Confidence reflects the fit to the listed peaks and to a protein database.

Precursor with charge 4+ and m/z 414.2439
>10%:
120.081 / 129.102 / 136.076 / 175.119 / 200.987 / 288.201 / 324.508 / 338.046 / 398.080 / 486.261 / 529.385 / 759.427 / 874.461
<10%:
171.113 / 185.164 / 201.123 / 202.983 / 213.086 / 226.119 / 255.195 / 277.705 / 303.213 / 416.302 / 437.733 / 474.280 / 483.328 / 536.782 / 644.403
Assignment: LKQLVTPDDDLLKR, probability 99%
Chemical formula: C73H128N20O23; Precursor mass error: +0.2 ppm; Explained intensity: 54%; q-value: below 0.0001; Order not shown by the fragments: L1-L4
Peaks accounted for:
y1: 175.119
y2: 303.213
y3: 416.302
y4: 529.385
y5: 644.403
y6: 759.427
y7: 874.461
y7++: 437.733
y8++: 486.261
y8+++: 324.508
y9++: 536.782
b4: 483.328
internal VT: 201.123
internal PD: 213.086

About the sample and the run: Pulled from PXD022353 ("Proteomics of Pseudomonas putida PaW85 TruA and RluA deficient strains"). Organism of origin: Pseudomonas putida KT2440. Conditions of this sample: strain: PaW85 (KT2440 isogenic); material: whole cells; genotype: rluA deletion; medium: M9 glucose + casamino acids; time: mid-log phase. The protease here was trypsin. Instrument used: LTQ Orbitrap XL.